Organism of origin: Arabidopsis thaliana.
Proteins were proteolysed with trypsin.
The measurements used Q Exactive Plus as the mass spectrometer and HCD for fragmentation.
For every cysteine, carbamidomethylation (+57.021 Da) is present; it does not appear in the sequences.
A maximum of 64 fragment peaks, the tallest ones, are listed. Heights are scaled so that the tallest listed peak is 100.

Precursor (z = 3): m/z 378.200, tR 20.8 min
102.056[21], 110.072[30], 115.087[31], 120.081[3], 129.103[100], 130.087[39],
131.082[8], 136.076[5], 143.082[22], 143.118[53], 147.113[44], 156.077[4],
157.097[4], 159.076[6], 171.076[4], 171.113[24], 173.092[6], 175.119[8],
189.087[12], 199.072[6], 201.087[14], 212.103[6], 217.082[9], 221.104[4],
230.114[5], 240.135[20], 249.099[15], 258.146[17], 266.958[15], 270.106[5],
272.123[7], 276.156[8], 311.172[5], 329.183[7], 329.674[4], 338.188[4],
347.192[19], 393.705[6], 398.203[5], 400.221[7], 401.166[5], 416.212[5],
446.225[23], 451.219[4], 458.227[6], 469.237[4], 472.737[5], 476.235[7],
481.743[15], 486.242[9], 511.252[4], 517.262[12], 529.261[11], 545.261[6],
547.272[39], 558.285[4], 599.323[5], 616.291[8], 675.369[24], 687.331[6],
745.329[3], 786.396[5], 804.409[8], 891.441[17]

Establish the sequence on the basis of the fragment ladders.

Neutral precursor mass: 1131.578 Da, from m/z 378.200 at charge 3+.

The y ladder begins at 19.018 (water plus a proton) and is read from the C-terminus:
y1 147.113: +128.095 = K
y2 276.156: +129.043 = E
y3 347.192: +71.036 = A
y4 476.235: +129.043 = E
y5 547.272: +71.037 = A
y6 675.369: +128.097 = K
y7 804.409: +129.040 = E
y8 891.441: +87.032 = S
Between the last y ion and the whole peptide (MH+): 241.14 = a gap that fits L/I + Q (order open)

b ladder from the N-terminus, baseline proton = 1.007:
b2 171.113: +170.106 = a gap that fits A + V, or G + L/I (order open)
b4 329.183: +158.070 = a gap that fits A + S, or G + T (order open)
b5 458.227: +129.044 = E
b? 786.396: +328.169 = an unassigned stretch
Remaining mass between the last b ion and MH+ - H2O: 328.18 = an unassigned stretch

Between the cleavages of b 171.113 and y 891.441, by the precursor mass: 71.04 = A

Together the steps give [170.106 Da]ASEKAEAEK, with each open stretch written as its mass.

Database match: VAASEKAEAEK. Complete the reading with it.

The gap of 170.106 is VA, calculated 170.106.
Its calculated mass is 1131.577 Da, and the precursor gives 1131.578.

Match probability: 99%
Fragment ions: 129.103 (y1-H2O); 143.118 (a2); 147.113 (y1); 130.087 (y1-NH3); 547.272 (y5); 115.087 (int(AA-CO)); 171.113 (b2); 675.369 (y6); 446.225 (y8 2+); 143.082 (int(AA)); 102.056 (immonium E); 347.192 (y3); 258.146 (y2-H2O); 891.441 (y8); 481.743 (y9 2+); 201.087 (int(AE)); 189.087 (int(SE-CO)); 517.262 (y10 2+); 529.261 (y5-H2O); 217.082 (int(SE)); 131.082 (int(AS-CO)); 804.409 (y7); 276.156 (y2); 476.235 (y4); 329.183 (b4); 272.123 (int(AEA)); 400.221 (int(KAEA)); 199.072 (int(SE-H2O)); 458.227 (b5); 159.076 (int(AS)); 212.103 (int(AAS-H2O)); 393.705 (b8 2+); 173.092 (int(AE-CO)); 230.114 (int(AAS)); 401.166 (int(AEAE)); 311.172 (b4-H2O); 416.212 (int(ASEK)); 472.737 (y9-H2O 2+); 786.396 (b8); 338.188 (y6 2+); 329.674 (y6-NH3 2+)